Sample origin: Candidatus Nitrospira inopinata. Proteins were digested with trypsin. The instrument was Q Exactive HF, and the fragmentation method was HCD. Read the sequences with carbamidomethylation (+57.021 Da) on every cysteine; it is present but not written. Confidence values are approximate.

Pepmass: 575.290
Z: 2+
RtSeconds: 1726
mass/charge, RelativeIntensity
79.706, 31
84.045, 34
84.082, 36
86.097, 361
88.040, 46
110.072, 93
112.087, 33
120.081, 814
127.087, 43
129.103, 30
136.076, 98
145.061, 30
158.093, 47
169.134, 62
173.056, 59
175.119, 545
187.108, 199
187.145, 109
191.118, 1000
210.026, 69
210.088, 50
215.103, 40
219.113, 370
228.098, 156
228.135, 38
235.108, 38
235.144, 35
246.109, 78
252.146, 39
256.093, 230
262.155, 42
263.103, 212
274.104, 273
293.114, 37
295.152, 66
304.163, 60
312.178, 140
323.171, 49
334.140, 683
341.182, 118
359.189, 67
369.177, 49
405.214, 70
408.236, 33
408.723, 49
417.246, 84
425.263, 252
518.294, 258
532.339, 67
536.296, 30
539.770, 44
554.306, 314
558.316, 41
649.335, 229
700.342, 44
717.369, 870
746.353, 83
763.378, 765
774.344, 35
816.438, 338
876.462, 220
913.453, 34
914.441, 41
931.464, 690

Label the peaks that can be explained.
[(175.12, "y1"), (312.18, "y2"), (425.26, "y3"), (554.31, "y4"), (717.37, "y5"), (359.19, "y5²⁺"), (816.44, "y6"), (408.72, "y6²⁺"), (931.46, "y7"), (539.77, "y8²⁺"), (219.11, "b2"), (334.14, "b3"), (158.09, "y1-NH3"), (295.15, "y2-NH3"), (408.24, "y3-NH3"), (536.30, "y4-H2O"), (700.34, "y5-NH3"), (913.45, "y7-H2O"), (914.44, "y7-NH3"), (191.12, "a2"), (187.11, "int. DV-CO"), (215.10, "int. DV"), (235.11, "int. FD-CO"), (263.10, "int. FD"), (293.11, "int. YE"), (84.05, "imm E-H2O"), (86.10, "imm L/I"), (88.04, "imm D"), (110.07, "imm H"), (112.09, "imm R-NH3"), (120.08, "imm F"), (136.08, "imm Y")]

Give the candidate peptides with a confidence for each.
- AFDVYELHR: 99%

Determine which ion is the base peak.
The peak at m/z 191.118 comes from a2, that is, the first 2 residues (AF), charge 1+, minus CO.

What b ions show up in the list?
b2 and b3.

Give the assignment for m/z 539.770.
The peak at m/z 539.770 is y8²⁺: the last 8 residues (FDVYELHR), charge 2+.

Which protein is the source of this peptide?
CRISPR-associated protein Csb1 (csb, A0A0S4KVR9), residues 173 to 181.